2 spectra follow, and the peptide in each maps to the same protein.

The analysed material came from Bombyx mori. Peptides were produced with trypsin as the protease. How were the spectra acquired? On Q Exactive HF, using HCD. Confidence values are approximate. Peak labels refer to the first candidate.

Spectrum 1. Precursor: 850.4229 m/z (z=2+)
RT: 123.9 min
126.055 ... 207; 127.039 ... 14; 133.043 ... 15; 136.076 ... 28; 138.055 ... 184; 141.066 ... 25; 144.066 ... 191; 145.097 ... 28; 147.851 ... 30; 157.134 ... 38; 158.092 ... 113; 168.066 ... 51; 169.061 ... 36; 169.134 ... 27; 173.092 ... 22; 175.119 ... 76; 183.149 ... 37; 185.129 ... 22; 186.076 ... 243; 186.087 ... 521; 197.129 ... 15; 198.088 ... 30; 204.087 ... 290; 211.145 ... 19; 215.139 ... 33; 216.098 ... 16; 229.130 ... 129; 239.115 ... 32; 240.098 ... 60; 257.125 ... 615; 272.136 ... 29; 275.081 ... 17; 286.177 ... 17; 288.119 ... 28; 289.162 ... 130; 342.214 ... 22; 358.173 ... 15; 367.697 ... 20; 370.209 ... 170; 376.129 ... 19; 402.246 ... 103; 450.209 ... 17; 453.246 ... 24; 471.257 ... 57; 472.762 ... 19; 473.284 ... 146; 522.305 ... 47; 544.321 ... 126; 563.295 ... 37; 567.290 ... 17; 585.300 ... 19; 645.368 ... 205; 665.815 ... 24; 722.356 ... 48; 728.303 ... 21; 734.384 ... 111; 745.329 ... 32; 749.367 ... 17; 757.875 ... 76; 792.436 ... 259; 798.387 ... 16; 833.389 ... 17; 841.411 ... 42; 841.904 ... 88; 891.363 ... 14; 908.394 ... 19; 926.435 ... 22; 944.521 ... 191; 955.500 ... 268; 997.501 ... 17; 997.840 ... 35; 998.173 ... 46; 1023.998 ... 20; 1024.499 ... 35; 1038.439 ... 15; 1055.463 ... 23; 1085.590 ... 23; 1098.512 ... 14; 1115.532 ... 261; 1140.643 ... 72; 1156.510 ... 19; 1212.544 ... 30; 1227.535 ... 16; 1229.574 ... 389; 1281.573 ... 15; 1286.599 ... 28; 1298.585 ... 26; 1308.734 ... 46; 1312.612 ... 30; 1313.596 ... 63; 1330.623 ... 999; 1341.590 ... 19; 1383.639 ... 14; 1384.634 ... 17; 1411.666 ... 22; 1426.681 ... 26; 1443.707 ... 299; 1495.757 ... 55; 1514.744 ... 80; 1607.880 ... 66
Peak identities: Imm-C(cam) = 133.043; Imm-Y = 136.076; internal TA-CO = 145.097; internal AI-CO = 157.134; a2 = 158.092; b2-NH3 = 169.061; internal TA = 173.092; y1 = 175.119; internal AI = 185.129; b2 = 186.087; internal IT-H2O = 197.129; internal TN-H2O = 198.088; internal IT = 215.139; internal TN = 216.098; a3 = 229.130; b3-H2O = 239.115; b3-NH3 = 240.098; b3 = 257.125; y2-NH3 = 272.136; internal NC[+57.0215] = 275.081; internal AIT = 286.177; y2 = 289.162; a4 = 342.214; b4 = 370.209; internal TNC[+57.0215] = 376.129; y3 = 402.246; b5-H2O = 453.246; b5 = 471.257; y4 = 473.284; y5 = 544.321; b6-H2O = 567.290; b6 = 585.300; y6 = 645.368; y11(2+) = 665.815; y12(2+) = 722.356; b7-NH3 = 728.303; b7 = 745.329; y13-NH3(2+) = 749.367; y13(2+) = 757.875; y7 = 792.436; parent-H2O(2+) = 841.411; parent-NH3(2+) = 841.904; b8-NH3 = 891.363; b8 = 908.394; y8 = 955.500; b9-NH3 = 1038.439; b9 = 1055.463; y9-NH3 = 1098.512; y9 = 1115.532; b10 = 1156.510; y10-NH3 = 1212.544; y10 = 1229.574; b12 = 1298.585; y11-H2O = 1312.612; y11-NH3 = 1313.596; y11 = 1330.623; b13 = 1411.666; y12-NH3 = 1426.681; y12 = 1443.707; y13 = 1514.744
Plausible peptides:
#1 NAAITNC[+57.0215]YFTAAINR	99%

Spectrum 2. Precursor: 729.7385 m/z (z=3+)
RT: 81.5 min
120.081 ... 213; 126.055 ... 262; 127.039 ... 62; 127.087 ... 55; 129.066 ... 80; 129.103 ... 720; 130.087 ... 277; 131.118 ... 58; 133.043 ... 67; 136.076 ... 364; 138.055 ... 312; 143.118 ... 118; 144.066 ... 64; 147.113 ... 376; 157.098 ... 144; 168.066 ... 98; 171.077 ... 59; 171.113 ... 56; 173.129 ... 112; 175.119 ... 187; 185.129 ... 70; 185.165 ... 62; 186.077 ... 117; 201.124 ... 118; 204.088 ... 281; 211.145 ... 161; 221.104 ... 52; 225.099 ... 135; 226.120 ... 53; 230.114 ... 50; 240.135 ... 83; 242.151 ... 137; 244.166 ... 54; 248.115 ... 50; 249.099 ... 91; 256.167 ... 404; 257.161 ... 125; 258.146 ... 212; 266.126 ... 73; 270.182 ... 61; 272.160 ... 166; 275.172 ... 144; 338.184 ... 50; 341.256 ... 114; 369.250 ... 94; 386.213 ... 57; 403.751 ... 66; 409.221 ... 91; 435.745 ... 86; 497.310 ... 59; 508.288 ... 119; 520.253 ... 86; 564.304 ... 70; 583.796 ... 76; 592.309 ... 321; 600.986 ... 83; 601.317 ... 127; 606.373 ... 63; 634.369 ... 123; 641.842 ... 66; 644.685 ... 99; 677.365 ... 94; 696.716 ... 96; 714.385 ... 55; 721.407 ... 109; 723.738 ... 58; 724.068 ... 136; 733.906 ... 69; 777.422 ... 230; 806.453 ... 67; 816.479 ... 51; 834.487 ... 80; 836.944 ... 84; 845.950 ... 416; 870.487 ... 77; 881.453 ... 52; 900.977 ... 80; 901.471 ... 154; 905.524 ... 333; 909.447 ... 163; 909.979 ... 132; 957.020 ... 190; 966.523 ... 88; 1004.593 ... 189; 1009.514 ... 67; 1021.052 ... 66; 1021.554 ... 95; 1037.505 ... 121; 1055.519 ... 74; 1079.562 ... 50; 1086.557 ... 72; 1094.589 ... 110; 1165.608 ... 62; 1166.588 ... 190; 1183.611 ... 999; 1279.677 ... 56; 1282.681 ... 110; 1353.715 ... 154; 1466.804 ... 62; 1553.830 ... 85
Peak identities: a2 = 129.103; y1-NH3 = 130.087; internal GI-CO = 143.118; y1 = 147.113; b2 = 157.098; internal GI = 171.113; internal SI-CO = 173.129; internal IA = 185.129; internal SI = 201.124; internal HS = 225.099; y2-H2O = 257.161; y2-NH3 = 258.146; internal QH = 266.126; b3 = 270.182; internal SIA = 272.160; y2 = 275.172; internal HSI = 338.184; a4 = 341.256; b4 = 369.250; internal HSIA = 409.221; y7(2+) = 435.745; b5 = 497.310; y10-NH3(2+) = 583.796; y10(2+) = 592.309; a6 = 606.373; b6 = 634.369; y11(2+) = 641.842; y12(2+) = 677.365; y19(3+) = 696.716; y6 = 714.385; b7 = 721.407; parent-H2O(3+) = 723.738; parent-NH3(3+) = 724.068; y13(2+) = 733.906; y14(2+) = 777.422; b8-H2O = 816.479; b8 = 834.487; y15-H2O(2+) = 836.944; y15(2+) = 845.950; y7 = 870.487; y16-H2O(2+) = 900.977; y16-NH3(2+) = 901.471; b9 = 905.524; y16(2+) = 909.979; b18(2+) = 957.020; b10 = 1004.593; b19(2+) = 1021.052; b19(2+) iso1 = 1021.554; y9 = 1086.557; y10-H2O = 1165.608; y10-NH3 = 1166.588; y10 = 1183.611; y11 = 1282.681; y12 = 1353.715; y13 = 1466.804; y14 = 1553.830
Plausible peptides:
#1 VGIVQHSIAVPTDRPVNEQK	99%

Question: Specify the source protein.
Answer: Beta-ureidopropionase (100329149, D2Y5R5).

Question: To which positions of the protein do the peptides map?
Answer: VGIVQHSIAVPTDRPVNEQK (74-93), NAAITNCYFTAAINR (276-290).

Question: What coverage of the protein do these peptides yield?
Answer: The coverage comes to 35 of 391 residues, or 9%.